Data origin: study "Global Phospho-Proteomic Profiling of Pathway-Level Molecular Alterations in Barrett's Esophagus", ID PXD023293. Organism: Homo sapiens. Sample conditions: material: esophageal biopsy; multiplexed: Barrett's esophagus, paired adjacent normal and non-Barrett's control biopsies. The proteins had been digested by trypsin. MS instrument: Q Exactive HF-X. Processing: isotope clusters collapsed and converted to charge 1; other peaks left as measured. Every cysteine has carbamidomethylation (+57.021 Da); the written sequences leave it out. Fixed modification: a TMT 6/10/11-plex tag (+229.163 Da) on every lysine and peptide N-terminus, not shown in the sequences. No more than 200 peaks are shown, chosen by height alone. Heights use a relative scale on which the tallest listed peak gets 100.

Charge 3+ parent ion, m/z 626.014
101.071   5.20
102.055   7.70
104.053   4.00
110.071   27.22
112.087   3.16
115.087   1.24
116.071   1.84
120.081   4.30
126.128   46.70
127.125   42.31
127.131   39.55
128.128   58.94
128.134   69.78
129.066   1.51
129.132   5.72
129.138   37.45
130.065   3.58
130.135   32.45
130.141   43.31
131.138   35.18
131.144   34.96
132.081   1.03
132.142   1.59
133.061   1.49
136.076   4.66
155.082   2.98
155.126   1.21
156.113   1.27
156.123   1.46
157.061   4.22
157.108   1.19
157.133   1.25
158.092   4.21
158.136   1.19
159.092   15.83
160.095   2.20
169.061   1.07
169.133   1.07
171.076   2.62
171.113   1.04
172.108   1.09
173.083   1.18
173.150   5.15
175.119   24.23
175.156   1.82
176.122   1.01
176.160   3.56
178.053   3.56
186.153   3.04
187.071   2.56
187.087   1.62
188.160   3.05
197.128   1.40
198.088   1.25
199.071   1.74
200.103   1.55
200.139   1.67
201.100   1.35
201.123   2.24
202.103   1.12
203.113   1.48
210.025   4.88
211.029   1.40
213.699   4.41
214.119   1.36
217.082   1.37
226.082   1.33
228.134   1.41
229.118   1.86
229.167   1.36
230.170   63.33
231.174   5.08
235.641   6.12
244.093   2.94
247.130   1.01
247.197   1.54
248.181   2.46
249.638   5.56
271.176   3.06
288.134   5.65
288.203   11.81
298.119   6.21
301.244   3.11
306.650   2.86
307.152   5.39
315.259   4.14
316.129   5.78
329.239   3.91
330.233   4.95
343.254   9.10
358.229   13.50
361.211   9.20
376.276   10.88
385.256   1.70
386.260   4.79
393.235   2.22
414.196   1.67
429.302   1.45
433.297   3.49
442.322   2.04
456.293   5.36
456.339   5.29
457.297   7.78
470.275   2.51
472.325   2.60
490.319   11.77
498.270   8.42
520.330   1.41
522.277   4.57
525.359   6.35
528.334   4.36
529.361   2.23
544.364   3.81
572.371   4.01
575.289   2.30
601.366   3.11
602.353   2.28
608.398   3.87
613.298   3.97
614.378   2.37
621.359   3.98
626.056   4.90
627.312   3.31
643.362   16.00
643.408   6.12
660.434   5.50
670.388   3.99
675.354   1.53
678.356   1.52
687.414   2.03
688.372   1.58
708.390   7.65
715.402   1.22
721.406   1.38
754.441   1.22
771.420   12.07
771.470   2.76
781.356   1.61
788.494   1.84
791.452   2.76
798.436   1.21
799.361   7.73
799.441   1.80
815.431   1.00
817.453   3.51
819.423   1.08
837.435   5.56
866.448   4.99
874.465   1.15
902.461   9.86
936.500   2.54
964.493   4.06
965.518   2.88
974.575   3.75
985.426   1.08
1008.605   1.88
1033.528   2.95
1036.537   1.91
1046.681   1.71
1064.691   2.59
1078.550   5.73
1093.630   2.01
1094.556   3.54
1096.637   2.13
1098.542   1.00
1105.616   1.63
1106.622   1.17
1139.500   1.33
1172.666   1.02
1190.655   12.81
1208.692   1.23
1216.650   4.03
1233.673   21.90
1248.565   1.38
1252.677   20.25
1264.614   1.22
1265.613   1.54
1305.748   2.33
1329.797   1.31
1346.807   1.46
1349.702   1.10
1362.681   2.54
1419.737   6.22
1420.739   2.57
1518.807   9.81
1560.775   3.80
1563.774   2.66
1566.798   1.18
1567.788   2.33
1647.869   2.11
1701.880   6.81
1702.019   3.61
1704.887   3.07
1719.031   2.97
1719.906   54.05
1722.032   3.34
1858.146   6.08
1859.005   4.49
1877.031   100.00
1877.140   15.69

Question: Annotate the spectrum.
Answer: 175.119 y(1); 660.434 y(4); 788.494 y(5); 974.575 y(6); 1105.616 y(7); 1233.673 y(8); 1419.737 y(10); 1518.807 y(11); 358.229 b(1); 457.297 b(2); 528.334 b(3); 643.362 b(4); 771.420 b(5); 902.461 b(6); 157.108 y(1)-H2O; 158.092 y(1)-NH3; 572.371 y(3)-NH3; 643.408 y(4)-NH3; 771.470 y(5)-NH3; 1216.650 y(8)-NH3; 330.233 a(1); 429.302 a(2); 874.465 a(6); 414.196 internal VADQ; 614.378 internal QAGK; 101.071 Q immonium; 104.053 M immonium; 112.087 R-NH3 immonium; 159.092 W immonium; 230.170 intact tag; 126.128 tag reporter; 127.125 tag reporter; 127.131 tag reporter; 128.128 tag reporter; 128.134 tag reporter; 129.132 tag reporter; 129.138 tag reporter; 130.135 tag reporter; 130.141 tag reporter; 131.138 tag reporter; 131.144 tag reporter; 132.142 tag reporter isotope; 160.095 W immonium isotope; 176.122 y(1) isotope; 231.174 intact tag isotope; 1106.622 y(7) isotope; 1420.739 y(10) isotope

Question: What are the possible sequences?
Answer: QVADQMWQAGKR [confident]

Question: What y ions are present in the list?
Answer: y1, y4, y5, y6, y7, y8, y10 and y11.

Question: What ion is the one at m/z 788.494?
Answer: The ion at m/z 788.494 is y(5), corresponding to the last 5 residues (QAGKR), charge 1+.

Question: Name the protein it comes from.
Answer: Protein YIPF3 (YIPF3, Q9GZM5), residues 92 to 103.

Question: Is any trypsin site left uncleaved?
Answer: 1: after K11.